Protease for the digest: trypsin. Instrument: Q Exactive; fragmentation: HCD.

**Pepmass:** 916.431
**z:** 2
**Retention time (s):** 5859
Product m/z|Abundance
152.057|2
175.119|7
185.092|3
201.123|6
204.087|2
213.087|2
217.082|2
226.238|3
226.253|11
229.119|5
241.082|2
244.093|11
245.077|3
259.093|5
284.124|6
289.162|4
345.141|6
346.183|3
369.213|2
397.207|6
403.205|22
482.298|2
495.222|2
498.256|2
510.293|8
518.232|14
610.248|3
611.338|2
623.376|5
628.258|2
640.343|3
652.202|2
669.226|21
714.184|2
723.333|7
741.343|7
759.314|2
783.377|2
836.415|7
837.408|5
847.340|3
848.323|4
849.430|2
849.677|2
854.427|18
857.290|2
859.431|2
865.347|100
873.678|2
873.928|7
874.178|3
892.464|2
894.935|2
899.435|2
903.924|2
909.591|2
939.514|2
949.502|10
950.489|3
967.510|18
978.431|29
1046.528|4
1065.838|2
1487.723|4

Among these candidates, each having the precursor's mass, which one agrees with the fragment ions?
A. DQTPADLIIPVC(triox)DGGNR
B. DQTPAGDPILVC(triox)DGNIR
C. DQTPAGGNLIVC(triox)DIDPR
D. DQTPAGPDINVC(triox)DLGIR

Answer: A

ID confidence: 90%
Ions assigned:
- 175.119: y1
- 201.123: int(DL-28)
- 229.119: int(DL)
- 244.093: b2
- 284.124: int(PAD)
- 289.162: y2
- 345.141: b3
- 346.183: y3
- 397.207: int(PADL)
- 403.205: y4
- 495.222: b5-18
- 510.293: int(PADLI)
- 518.232: y5
- 610.248: b6-18
- 623.376: int(PADLII)
- 628.258: b6
- 652.202: y6-17
- 669.226: y6
- 723.333: b7-18
- 741.343: b7
- 836.415: b8-18
- 837.408: b8-17
- 847.340: y8-18
- 848.323: y8-17
- 854.427: b8
- 865.347: y8
- 939.514: a9
- 949.502: b9-18
- 950.489: b9-17
- 967.510: b9
- 978.431: y9
- 1487.723: y14